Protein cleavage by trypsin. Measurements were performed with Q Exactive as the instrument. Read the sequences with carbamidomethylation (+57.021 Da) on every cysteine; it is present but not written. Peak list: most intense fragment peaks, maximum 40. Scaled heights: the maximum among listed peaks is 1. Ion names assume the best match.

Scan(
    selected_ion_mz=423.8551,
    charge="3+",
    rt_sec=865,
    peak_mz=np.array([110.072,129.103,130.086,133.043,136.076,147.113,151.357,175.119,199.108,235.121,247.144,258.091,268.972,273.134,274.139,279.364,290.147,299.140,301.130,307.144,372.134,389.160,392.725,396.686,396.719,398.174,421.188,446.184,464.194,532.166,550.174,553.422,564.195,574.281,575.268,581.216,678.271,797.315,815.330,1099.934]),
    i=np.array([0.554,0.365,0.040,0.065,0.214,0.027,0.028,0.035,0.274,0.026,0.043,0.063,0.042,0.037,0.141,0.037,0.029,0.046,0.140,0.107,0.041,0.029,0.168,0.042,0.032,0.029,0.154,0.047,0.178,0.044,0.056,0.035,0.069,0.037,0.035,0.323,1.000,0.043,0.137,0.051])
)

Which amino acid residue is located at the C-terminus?
K (lysine).

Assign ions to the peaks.
y_1 = 147.113; y_2 = 307.144; y_3 = 421.188; y_4 = 581.216; y_5 = 678.271; y_6 = 815.330; y_1-H2O = 129.103; y_1-NH3 = 130.086; y_4-NH3 = 564.195; b_4-H2O = 574.281; b_4-NH3 = 575.268; HP internal = 235.121; PC internal = 258.091; YH-CO internal = 273.134; YH internal = 301.130; PCN internal = 372.134; YYH internal = 464.194; PCNC internal = 532.166; Imm-H = 110.072; Imm-C(cam) = 133.043; Imm-Y = 136.076

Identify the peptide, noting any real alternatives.
KYYHPCNCK
Match confidence: 99%

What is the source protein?
Peptidase M16 (FUT82_13050, A0A0B7GR12, Treponema phagedenis), residues 211 to 219.

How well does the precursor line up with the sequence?
A theoretical m/z of 423.8550 puts the error at +0.3 ppm.

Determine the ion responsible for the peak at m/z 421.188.
The annotation at m/z 421.188 is y_3, which stands for the last 3 residues (NCK), charge 1+.

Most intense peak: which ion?
m/z 678.271 = y_5; the last 5 residues (PCNCK), charge 1+.